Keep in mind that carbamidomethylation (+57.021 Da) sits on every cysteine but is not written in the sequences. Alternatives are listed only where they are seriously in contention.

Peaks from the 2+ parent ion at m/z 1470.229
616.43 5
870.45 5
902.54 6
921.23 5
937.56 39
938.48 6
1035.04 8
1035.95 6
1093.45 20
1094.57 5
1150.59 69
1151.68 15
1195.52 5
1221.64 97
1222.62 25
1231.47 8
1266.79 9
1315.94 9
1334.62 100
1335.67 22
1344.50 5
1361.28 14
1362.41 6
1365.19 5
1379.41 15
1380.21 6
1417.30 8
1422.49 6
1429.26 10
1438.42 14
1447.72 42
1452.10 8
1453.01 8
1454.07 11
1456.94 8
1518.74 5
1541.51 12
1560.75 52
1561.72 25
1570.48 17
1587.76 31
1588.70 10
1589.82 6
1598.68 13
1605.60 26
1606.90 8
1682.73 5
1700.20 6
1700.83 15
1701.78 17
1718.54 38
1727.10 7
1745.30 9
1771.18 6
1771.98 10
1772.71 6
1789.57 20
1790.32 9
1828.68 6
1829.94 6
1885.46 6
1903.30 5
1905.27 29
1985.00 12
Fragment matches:
937.56  y9
1093.45  y11
1150.59  y12
1221.64  y13
1334.62  y14
1447.72  y15
1560.75  y16
1195.52  b11
1379.41  b13
1605.60  b15
1718.54  b16
1789.57  b17
1587.76  b15-H2O
1700.83  b16-H2O
1701.78  b16-NH3
1771.98  b17-H2O
1772.71  b17-NH3
1828.68  b18-H2O
1829.94  b18-NH3
1985.00  b20-H2O
938.48  y9 isotope
1094.57  y11 isotope
1151.68  y12 isotope
1222.62  y13 isotope
1335.67  y14 isotope
1561.72  y16 isotope
Candidate peptides:
1) NM[Oxidation]ITGTSQADCAILIIAGGVGEFEAGISK (confidence 90%)
PTMs: oxidation on M2
Formula: C125H207N33O44S2
Monoisotopic mass: 2938.4416 Da
Explained intensity: 69%
Bond coverage: 8 of 28
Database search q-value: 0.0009
Taxon: Saccharomyces cerevisiae
Order not fixed by the main ion series: N1-C11, A12-I13, G19-V20, G21-K29

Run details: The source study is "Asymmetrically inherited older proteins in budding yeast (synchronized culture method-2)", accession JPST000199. Organism(s): Saccharomyces cerevisiae. Digested with trypsin. Data acquired on LTQ Orbitrap. Fragment m/z values are accurate only to about 0.5.